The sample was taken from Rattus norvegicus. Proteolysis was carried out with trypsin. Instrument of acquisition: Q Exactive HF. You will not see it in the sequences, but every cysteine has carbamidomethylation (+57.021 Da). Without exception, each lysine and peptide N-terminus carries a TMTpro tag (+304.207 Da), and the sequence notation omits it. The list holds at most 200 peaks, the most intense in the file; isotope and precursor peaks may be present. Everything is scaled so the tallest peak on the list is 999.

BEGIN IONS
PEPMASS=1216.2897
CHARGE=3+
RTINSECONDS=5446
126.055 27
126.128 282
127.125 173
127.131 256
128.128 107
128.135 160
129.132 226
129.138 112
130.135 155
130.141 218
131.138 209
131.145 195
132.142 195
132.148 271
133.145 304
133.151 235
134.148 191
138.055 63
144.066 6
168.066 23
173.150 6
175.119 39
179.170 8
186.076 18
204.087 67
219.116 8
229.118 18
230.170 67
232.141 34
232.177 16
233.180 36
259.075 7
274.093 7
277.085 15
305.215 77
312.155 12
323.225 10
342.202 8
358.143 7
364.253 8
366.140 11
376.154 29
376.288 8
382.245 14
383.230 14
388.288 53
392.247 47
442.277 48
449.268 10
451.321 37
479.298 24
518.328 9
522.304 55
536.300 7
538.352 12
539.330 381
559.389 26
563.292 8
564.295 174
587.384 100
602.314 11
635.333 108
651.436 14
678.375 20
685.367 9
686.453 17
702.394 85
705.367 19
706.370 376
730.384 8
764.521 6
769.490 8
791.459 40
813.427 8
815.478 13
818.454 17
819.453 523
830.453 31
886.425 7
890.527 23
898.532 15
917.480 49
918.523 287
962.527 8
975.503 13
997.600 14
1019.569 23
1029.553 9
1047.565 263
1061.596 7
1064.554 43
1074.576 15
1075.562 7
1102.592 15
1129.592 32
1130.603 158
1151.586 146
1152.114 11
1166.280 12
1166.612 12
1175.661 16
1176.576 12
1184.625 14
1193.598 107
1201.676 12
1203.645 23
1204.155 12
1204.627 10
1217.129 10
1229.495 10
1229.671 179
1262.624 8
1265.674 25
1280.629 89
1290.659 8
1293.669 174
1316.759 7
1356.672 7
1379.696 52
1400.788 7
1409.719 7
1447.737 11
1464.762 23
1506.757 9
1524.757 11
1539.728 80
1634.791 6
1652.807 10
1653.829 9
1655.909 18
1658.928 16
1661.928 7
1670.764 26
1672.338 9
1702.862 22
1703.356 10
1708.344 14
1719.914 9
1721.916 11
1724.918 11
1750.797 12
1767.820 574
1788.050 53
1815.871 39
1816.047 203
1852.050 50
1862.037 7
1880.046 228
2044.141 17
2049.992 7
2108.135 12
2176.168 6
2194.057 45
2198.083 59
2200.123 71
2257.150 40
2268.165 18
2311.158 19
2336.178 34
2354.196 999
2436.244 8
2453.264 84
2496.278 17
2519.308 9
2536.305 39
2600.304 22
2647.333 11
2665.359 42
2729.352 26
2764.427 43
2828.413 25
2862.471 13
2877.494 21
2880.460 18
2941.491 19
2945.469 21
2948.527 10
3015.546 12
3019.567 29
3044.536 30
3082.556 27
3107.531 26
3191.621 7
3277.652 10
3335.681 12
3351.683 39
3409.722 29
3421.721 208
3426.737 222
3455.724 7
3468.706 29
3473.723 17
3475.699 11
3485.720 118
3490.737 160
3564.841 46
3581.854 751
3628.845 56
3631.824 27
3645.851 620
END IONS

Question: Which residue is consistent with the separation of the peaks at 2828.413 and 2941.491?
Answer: The interval measures 113.078 and matches leucine or isoleucine (L/I), residue mass 113.084.

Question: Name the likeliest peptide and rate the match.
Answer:
  SGDAAIVEM[+15.9949]VPGKPMCVESFSQYPPLGR (0.99)

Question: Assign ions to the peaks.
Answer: reporter at 126.128, reporter at 127.125, reporter at 127.131, reporter at 128.128, reporter at 128.135, reporter at 129.132, reporter at 129.138, reporter at 130.135, reporter at 130.141, reporter at 131.138, reporter at 131.145, reporter at 132.142, reporter at 132.148, reporter at 133.145, reporter at 133.151, reporter at 134.148, y1 at 175.119, internal-VE at 229.118, y2 at 232.141, internal-EM[+15.9949]-H2O at 259.075, internal-EM[+15.9949] at 277.085, intact tag at 305.215, internal-IVE at 342.202, internal-VEM[+15.9949]-H2O at 358.143, a1 at 364.253, internal-VEM[+15.9949] at 376.154, b1 at 392.247, y4 at 442.277, b2 at 449.268, y5-NH3 at 522.304, a3 at 536.300, y5 at 539.330, b3 at 564.295, internal-PGK at 587.384, b4 at 635.333, a5 at 678.375, y6-NH3 at 685.367, internal-VPGK at 686.453, y6 at 702.394, b5 at 706.370, a6 at 791.459, y7-NH3 at 813.427, internal-PGKPM at 815.478, b6 at 819.453, y7 at 830.453, a7 at 890.527, y8 at 917.480, b7 at 918.523, internal-PGKPMC at 975.503, a8 at 1019.569, b8-H2O at 1029.553, b8 at 1047.565, y9 at 1064.554, b9-CH4SO at 1130.603, y10 at 1151.586, b10-CH4SO at 1229.671, y11-H2O at 1262.624, a10 at 1265.674, y11 at 1280.629, b10 at 1293.669, y12 at 1379.696, b12 at 1447.737, y24++ at 1506.757, y13 at 1539.728, y14 at 1670.764, y15-NH3 at 1750.797, y15 at 1767.820, b13-CH4SO at 1816.047, a13 at 1852.050, b13-H2O at 1862.037, b13 at 1880.046, b15-CH4SO at 2044.141, b15 at 2108.135, y16 at 2200.123, y17 at 2257.150, b16 at 2268.165, y18-H2O at 2336.178, y18 at 2354.196, y19-NH3 at 2436.244, y19 at 2453.264, b18 at 2496.278, b19-CH4SO at 2519.308, y20-CH4SO at 2536.305, y20 at 2600.304, y21-CH4SO at 2665.359, y21 at 2729.352, y22-CH4SO at 2764.427, y22 at 2828.413, y23-CH4SO at 2877.494, y23 at 2941.491, b22 at 2945.469, y24-CH4SO at 2948.527, y25-CH4SO at 3019.567, b23-CH4SO at 3044.536, y27-CH4SO at 3191.621, b27-NH3 at 3455.724

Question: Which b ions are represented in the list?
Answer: b1, b2, b3, b4, b5, b6, b7, b8, b10, b12, b13, b15, b16, b18 and b22.